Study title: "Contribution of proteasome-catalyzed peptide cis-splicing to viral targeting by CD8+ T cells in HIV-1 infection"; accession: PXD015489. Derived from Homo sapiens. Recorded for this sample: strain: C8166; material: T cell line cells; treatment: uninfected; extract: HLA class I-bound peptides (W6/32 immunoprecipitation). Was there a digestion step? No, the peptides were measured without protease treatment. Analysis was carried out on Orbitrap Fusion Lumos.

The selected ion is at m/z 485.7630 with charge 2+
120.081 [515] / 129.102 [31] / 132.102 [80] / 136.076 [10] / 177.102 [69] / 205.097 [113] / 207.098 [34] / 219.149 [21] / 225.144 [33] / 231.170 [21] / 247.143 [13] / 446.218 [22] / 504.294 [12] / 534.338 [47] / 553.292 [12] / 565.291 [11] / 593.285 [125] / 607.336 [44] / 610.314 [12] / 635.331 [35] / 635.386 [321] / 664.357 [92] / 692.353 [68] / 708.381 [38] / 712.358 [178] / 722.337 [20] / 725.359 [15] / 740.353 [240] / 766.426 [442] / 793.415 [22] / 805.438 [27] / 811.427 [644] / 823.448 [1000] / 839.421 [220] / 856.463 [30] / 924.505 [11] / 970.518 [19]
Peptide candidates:
- FGMTRFVL (very high, 99%)
Mods: none
Matched intensity: 89%
Cleavages seen: 7 of 7
Source protein: Tyrosine-protein kinase ITK/TSK (ITK, Q08881)
Position in protein: 501-508
Species: Homo sapiens
Observed mass: 969.511 Da
Residues the ladder does not order: none
What each peak is: 132.102 y1 +L; 231.170 y2 +V; 534.338 y4 +RF; 635.386 y5 +T; 766.426 y6 +M; 823.448 y7 +G; 205.097 b2 +FG; 593.285 b5 +MTR; 740.353 b6 +F; 839.421 b7 +V; 805.438 y7-H2O; 722.337 b6-H2O; 177.102 a2; 565.291 a5; 712.358 a6; 811.427 a7; 970.518 precursor; 219.149 internal FV-CO; 247.143 internal FV; 446.218 internal GMTR; 504.294 internal TRFV; 120.081 imm(F)